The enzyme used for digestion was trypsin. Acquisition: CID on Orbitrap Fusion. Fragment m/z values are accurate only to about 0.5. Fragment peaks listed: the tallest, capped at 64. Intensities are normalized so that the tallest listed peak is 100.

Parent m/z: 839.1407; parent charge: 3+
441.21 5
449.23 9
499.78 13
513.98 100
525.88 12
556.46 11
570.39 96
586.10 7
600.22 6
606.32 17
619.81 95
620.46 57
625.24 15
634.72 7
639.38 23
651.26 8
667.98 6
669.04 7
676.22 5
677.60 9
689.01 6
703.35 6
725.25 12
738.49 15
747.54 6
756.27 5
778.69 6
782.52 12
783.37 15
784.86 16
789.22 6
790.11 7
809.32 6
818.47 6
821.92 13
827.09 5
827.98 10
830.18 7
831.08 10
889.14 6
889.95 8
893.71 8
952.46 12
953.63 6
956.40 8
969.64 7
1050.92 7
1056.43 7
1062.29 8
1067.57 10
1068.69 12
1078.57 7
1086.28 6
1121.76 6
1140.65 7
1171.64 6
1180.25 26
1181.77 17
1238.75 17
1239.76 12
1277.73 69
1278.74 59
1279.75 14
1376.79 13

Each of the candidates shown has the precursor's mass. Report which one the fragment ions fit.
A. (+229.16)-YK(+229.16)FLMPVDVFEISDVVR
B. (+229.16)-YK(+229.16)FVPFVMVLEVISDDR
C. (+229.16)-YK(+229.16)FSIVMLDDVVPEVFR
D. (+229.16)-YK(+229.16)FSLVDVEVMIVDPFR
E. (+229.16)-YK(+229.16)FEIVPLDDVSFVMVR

E fits best. Series b and y, matched ions: 9 for A, 6 for B, 4 for C, 3 for D and 22 for E.

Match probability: 99%
Ions assigned:
ion	m/z
y5	651.26
y6	738.49
y8	952.46
y9	1067.57
y11	1277.73
y11^2	639.38
y12	1376.79
y12^2	689.01
y16^2	1062.29
b3^2	449.23
b4^2	513.98
b5^2	570.39
b6	1238.75
b6^2	619.81
b8^2	725.25
b9^2	782.52
b14^2	1056.43
b10-H2O^2	831.08
y8 isotope	953.63
b6 isotope	1239.76
y11 isotope	1278.74